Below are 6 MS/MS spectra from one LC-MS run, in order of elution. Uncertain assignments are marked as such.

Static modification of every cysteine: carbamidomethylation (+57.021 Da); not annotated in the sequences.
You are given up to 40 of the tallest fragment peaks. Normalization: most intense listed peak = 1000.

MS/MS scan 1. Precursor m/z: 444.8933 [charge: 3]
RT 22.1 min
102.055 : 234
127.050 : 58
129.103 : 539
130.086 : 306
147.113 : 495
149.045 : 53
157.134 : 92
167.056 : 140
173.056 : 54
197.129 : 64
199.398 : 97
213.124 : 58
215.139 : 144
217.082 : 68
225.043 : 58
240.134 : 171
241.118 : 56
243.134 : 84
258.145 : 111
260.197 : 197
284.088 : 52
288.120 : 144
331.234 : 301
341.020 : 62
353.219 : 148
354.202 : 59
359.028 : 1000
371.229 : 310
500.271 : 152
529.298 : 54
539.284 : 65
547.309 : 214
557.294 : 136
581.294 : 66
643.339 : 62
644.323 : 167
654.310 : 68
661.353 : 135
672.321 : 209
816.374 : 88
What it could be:
* KELEGDNTDAIK (very high)
Peak assignments: {"102.055": "immonium E", "129.103": "y1-H2O", "130.086": "y1-NH3", "147.113": "y1", "173.056": "internal-GD", "215.139": "internal-EL-CO", "217.082": "internal-TD", "240.134": "b2-H2O", "241.118": "b2-NH3", "243.134": "internal-EL", "258.145": "b2", "260.197": "y2", "288.120": "internal-TDA", "331.234": "y3", "353.219": "b3-H2O", "354.202": "b3-NH3", "371.229": "b3", "500.271": "b4", "529.298": "y5-H2O", "539.284": "b5-H2O", "547.309": "y5", "557.294": "b5", "643.339": "y6-H2O", "644.323": "y6-NH3", "654.310": "b6-H2O", "661.353": "y6", "672.321": "b6", "816.374": "y8-NH3"}

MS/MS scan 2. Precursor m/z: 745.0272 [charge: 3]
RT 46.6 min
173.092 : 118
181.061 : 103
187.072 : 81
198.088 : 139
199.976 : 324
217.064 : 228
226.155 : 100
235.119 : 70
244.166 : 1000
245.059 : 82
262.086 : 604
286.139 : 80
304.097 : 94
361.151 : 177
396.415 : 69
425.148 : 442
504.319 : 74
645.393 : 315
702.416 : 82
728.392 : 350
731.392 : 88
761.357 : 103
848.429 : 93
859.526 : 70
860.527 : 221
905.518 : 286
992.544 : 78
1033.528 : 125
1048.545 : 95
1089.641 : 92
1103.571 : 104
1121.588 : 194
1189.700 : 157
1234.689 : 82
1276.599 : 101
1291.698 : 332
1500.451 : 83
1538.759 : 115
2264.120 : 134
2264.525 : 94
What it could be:
* M[Oxidation]NYTAVDMGIESPHQVTVPK (high)
Peak assignments: {"173.092": "internal-TA", "198.088": "b2-CH4SO", "226.155": "y2-H2O", "235.119": "internal-PH", "244.166": "y2", "245.059": "b2-NH3", "262.086": "b2", "286.139": "internal-AVD", "304.097": "internal-DMG", "361.151": "b3-CH4SO", "425.148": "b3", "905.518": "y8", "992.544": "y9", "1103.571": "y10-H2O", "1121.588": "y10", "1234.689": "y11", "1291.698": "y12"}

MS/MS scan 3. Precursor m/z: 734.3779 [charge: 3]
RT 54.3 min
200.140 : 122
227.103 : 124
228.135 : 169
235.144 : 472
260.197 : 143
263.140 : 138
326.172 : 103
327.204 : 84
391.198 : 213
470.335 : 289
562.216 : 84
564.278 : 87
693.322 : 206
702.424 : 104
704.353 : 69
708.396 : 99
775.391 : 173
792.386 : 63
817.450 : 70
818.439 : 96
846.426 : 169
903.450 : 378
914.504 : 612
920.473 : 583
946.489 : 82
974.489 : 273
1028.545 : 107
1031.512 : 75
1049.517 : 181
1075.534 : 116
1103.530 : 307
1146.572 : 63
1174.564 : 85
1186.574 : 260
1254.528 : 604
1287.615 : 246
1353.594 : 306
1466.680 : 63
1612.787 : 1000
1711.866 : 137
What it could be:
* YVQVVPEVTHEPDYADVIK (very high)
Peak assignments: {"200.140": "internal-VQ-CO", "227.103": "internal-PE", "228.135": "internal-VQ", "235.144": "a2", "260.197": "y2", "263.140": "b2", "326.172": "internal-VPE", "327.204": "internal-VQV", "391.198": "b3", "562.216": "internal-PDYAD", "564.278": "internal-PEVTH", "693.322": "internal-PEVTHE", "708.396": "y6", "903.450": "y8-NH3", "914.504": "b8", "920.473": "y8", "1031.512": "y9-H2O", "1049.517": "y9", "1186.574": "y10", "1287.615": "y11", "1612.787": "y14", "1711.866": "y15"}
Likely co-fragmented peptide: TRYPWAAGAEANPDMTPIIK (3+), giving y4 470.335, y6 702.424, b5 704.353, b6 775.391, y7 817.450, b7 846.426, b9 974.489, y9 1028.545, b10 1103.530, b11 1174.564

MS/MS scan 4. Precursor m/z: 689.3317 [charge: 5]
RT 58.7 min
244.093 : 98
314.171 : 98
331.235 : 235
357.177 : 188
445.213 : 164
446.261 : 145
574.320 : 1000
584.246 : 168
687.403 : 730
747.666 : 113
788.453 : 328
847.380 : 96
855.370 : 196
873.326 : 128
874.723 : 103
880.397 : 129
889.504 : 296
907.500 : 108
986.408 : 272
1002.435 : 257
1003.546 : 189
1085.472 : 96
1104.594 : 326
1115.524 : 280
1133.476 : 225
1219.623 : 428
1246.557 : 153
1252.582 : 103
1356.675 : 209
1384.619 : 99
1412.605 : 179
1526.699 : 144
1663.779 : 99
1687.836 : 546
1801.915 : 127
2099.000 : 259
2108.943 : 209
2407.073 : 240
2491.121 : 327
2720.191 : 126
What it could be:
* VMAM[Oxidation]AHEDAIFLHCLPSFHDTNTTIGADIAK (low)
* VM[Oxidation]AMAHEDAIFLHCLPSFHDTNTTIGADIAK (very low)
Same sequence; the site is what is uncertain.
Peak assignments (top candidate): {"244.093": "internal-GAD", "331.235": "y3", "357.177": "internal-IGAD", "446.261": "y4", "574.320": "y6", "584.246": "internal-PSFHD", "687.403": "y7", "788.453": "y8", "889.504": "y9", "1003.546": "y10", "1085.472": "b10", "1104.594": "y11", "1219.623": "y12", "1356.675": "y13", "1663.779": "y30-NH3(2+)", "1687.836": "y16"}

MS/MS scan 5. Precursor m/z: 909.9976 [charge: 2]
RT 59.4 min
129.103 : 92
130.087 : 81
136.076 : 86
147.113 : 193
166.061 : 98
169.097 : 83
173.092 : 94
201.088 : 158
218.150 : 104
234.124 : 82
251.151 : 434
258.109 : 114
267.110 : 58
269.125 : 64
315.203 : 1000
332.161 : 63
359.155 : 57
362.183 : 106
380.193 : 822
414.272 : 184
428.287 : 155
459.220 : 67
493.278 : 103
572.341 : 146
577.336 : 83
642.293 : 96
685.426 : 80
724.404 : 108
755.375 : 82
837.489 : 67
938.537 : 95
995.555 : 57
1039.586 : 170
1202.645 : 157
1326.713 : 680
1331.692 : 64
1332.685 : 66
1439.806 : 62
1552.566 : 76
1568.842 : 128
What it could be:
* IHEIPAYFYIGSPALK (very high)
Peak assignments: {"129.103": "y1-H2O", "130.087": "y1-NH3", "136.076": "immonium Y", "147.113": "y1", "169.097": "internal-PA", "251.151": "b2", "267.110": "internal-HE", "332.161": "internal-PAY", "362.183": "b3-H2O", "380.193": "b3", "428.287": "y4", "493.278": "b4", "572.341": "y6", "642.293": "internal-PAYFY", "685.426": "y7", "755.375": "internal-PAYFYI", "995.555": "y9", "1326.713": "y12", "1439.806": "y13", "1568.842": "y14"}
Likely co-fragmented peptide: AEGTQEYTTLFYVPAK (2+), giving b2 201.088, y2 218.150, b3 258.109, y3 315.203, b4 359.155, y4 414.272, y5 577.336, y6 724.404, y7 837.489, y8 938.537, y9 1039.586, y10 1202.645, y11 1331.692

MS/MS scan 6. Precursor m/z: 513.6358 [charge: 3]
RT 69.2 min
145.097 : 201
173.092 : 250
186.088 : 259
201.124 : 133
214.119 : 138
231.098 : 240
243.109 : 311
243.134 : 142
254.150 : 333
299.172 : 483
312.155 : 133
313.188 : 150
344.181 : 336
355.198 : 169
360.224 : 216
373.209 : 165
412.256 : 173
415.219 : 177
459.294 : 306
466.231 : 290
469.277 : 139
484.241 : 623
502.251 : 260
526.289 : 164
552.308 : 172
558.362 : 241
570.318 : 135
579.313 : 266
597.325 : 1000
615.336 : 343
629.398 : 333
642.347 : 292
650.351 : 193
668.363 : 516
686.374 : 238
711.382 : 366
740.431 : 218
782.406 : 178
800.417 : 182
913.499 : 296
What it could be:
* NQLIEIAQAVVNVK (high)
Peak assignments: {"243.109": "b2", "360.224": "y3", "459.294": "y4", "469.277": "b4", "558.362": "y5", "629.398": "y6", "740.431": "y7-NH3"}

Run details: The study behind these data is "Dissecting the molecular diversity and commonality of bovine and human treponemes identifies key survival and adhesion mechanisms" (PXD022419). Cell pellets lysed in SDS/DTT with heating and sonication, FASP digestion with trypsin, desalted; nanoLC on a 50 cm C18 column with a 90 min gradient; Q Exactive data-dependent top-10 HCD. Digestion enzyme: trypsin. The instrument was Q Exactive.